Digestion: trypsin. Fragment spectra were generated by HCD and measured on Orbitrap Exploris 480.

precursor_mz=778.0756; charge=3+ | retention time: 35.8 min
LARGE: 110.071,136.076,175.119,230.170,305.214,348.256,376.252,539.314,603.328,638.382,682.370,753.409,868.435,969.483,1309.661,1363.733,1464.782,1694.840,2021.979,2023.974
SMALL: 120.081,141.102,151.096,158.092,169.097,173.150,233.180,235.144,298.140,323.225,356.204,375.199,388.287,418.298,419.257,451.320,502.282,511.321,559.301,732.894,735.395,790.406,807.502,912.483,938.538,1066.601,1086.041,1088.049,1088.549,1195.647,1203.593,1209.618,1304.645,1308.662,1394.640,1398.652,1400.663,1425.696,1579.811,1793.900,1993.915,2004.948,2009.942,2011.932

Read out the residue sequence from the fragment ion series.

Precursor m/z 778.0756, charge 3+, neutral mass 2331.205 Da.

From the C-terminus, the y series, with water plus one proton (19.018) as its origin:
y1 175.119: +156.101 = R
y3 375.199: +200.080 = maybe A + E, or C + P; order not shown
y4 807.502: +432.303 = K(+304.21)
y5 938.538: +131.036 = M
y6 1066.601: +128.063 = Q
y7 1195.647: +129.046 = E
y9 1363.733: +168.086 = maybe A + P; order not shown
y10 1464.782: +101.049 = T
y11 1579.811: +115.029 = D
y12 1694.840: +115.029 = D
y13 1793.900: +99.060 = V
The whole peptide (MH+) lies 538.31 above the last y ion, matching maybe A + Y, or F + S, or H + P, after taking off the terminal +304.21; order not shown

b ladder (N-terminus first), start = proton (1.007):
b1 376.252: +375.245 = A with the terminal +304.21
b2 539.314: +163.062 = Y
b3 638.382: +99.068 = V
b4 753.409: +115.027 = D
b5 868.435: +115.026 = D
b6 969.483: +101.048 = T

Sequence with mass gaps: (tmtpro)-AYVDDT[168.086]EQMK(tmtpro)[200.080]R.

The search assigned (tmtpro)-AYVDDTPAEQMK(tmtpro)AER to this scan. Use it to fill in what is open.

The gap of 168.086 is PA, calculated 168.090.
The gap of 200.080 is AE, calculated 200.080.
The peptide's calculated mass is 2331.203 Da.

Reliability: secure, 99%
Fragment annotation:
mz,ion
136.076,Imm-Y
141.102,internal PA-CO
158.092,y1-NH3
169.097,internal PA
175.119,y1
298.140,internal PAE
305.214,tag ion
348.256,a1
375.199,y3
376.252,b1
511.321,a2
539.314,b2
638.382,b3
682.370,y9^2
732.894,y10^2
735.395,b4-H2O
753.409,b4
790.406,y11^2
807.502,y4
868.435,b5
938.538,y5
969.483,b6
1066.601,y6
1195.647,y7
1363.733,y9
1464.782,y10
1579.811,y11
1694.840,y12
1793.900,y13